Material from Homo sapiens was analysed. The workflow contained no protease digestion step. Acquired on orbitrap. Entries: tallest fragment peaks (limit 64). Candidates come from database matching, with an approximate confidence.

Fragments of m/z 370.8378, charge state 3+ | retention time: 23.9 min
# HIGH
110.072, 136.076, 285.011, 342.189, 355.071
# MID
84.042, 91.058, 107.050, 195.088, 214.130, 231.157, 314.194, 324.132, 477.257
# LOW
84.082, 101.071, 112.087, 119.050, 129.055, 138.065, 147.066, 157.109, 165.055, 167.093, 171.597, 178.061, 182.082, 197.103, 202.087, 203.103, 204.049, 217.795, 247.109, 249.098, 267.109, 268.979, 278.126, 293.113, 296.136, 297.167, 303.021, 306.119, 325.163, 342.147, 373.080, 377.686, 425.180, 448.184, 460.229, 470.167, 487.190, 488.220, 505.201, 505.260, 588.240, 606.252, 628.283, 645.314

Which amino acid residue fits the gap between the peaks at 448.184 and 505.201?
Observed difference: 57.017. Matching residue: glycine (G). Residue mass: 57.021.

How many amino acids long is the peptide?
Length: 9 residues.

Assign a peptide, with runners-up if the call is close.
RGQYTGHEY
Probability correct: 99%

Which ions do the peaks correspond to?
Y immonium: 136.076
b_3+: 342.189
H immonium: 110.072
int(GH): 195.088
b_2+: 214.130
a_3+: 314.194
a_4+: 477.257
int(GHE): 324.132
y_5+: 606.252
b_6-H2O+: 645.314
int(TGH): 296.136
y_1+: 182.082
y_2-H2O+: 293.113
int(TGHE): 425.180
y_3+: 448.184
y_4+: 505.201
b_4+: 505.260
int(HE): 267.109
int(GH-CO): 167.093
b_4-NH3+: 488.220
Q immonium: 101.071
y_5-H2O+: 588.240
int(TGH-H2O): 278.126
R-NH3 immonium: 112.087
b_3-NH3+: 325.163
b_2-NH3+: 197.103
int(HE-H2O): 249.098
int(GHE-H2O): 306.119
y_4-H2O+: 487.190
b_3++: 171.597

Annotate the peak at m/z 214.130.
m/z 214.130 is b_2+: the first 2 residues (RG), charge 1+.

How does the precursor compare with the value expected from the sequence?
+2.3 ppm, based on a calculated m/z of 370.8370.